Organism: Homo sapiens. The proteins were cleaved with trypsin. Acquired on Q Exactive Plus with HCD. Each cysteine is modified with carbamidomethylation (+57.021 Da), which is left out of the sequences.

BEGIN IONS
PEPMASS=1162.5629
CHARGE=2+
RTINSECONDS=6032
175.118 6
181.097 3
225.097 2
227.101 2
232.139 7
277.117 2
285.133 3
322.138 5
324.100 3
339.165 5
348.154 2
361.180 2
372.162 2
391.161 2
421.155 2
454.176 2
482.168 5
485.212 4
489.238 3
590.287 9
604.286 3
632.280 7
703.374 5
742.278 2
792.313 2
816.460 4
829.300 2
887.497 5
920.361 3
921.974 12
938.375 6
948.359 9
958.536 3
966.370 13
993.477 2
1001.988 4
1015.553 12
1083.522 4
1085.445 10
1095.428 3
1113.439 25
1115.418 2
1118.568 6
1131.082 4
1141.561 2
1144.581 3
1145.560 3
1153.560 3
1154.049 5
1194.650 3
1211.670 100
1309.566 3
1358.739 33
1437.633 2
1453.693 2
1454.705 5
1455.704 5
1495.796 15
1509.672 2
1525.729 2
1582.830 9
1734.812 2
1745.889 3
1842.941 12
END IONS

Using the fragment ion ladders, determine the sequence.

A precursor at m/z 1162.5629 with charge 2+ means a neutral mass of 2323.111 Da.

y ions, from the C-terminus, starting at water plus a proton (19.018):
y1 175.118: +156.100 = R
y2 232.139: +57.021 = G
y3 361.180: +129.041 = E
y4 489.238: +128.058 = Q
y5 590.287: +101.049 = T
y6 703.374: +113.087 = L/I
y7 816.460: +113.086 = L/I
y8 887.497: +71.037 = A
y9 958.536: +71.039 = A
y10 1015.553: +57.017 = G
y12 1211.670: +196.117 = maybe P + V; order not shown
y13 1358.739: +147.069 = F
y14 1495.796: +137.057 = H
y15 1582.830: +87.034 = S
y16 1745.889: +163.059 = Y
y17 1842.941: +97.052 = P
What remains between the final y ion and the whole peptide (MH+)? 481.18 = an unread stretch

b series from the N-terminal end, starting value H+ (1.007):
b? 322.138: +321.131 = an unread stretch
b? 482.168: +160.030 = C(+57.02)
b? 742.278: +260.110 = maybe L/I + M(+15.99), or P + Y; order not shown
b? 966.370: +224.092 = maybe H + S; order not shown
b? 1113.439: +147.069 = F
b? 1309.566: +196.127 = maybe P + V; order not shown
b? 1437.633: +128.067 = maybe Q, or A + G; order not shown

Reading, N- to C-terminus: [gap 321.131]CPYSHF[gap 196.127]GAALLTQEGR (unresolved stretches are given as masses). Read L as L or I.

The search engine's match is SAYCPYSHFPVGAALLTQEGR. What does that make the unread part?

The gap of 321.131 is SAY, calculated 321.132.
The gap of 196.127 is PV, calculated 196.121.
Its calculated mass is 2323.106 Da, and the precursor gives 2323.111.

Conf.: 0.99
Peaks accounted for: y1 at 175.118 | internal-SH at 225.097 | y2 at 232.139 | internal-HF at 285.133 | b3 at 322.138 | internal-YC at 324.100 | internal-PYS at 348.154 | y3 at 361.180 | internal-SHF at 372.162 | internal-YCP at 421.155 | a4 at 454.176 | b4 at 482.168 | internal-PYSH at 485.212 | y4 at 489.238 | y5 at 590.287 | internal-PYSHF at 632.280 | y6 at 703.374 | b6 at 742.278 | y7 at 816.460 | y8 at 887.497 | y17++ at 921.974 | a8 at 938.375 | b8-H2O at 948.359 | y9 at 958.536 | b8 at 966.370 | y18-NH3++ at 993.477 | y18++ at 1001.988 | y10 at 1015.553 | y19++ at 1083.522 | a9 at 1085.445 | b9-H2O at 1095.428 | b9 at 1113.439 | p-H2O++ at 1153.560 | p-NH3++ at 1154.049 | y12-NH3 at 1194.650 | y12 at 1211.670 | b11 at 1309.566 | y13 at 1358.739 | b13 at 1437.633 | y14 at 1495.796 | y15 at 1582.830 | b16 at 1734.812 | y16 at 1745.889 | y17 at 1842.941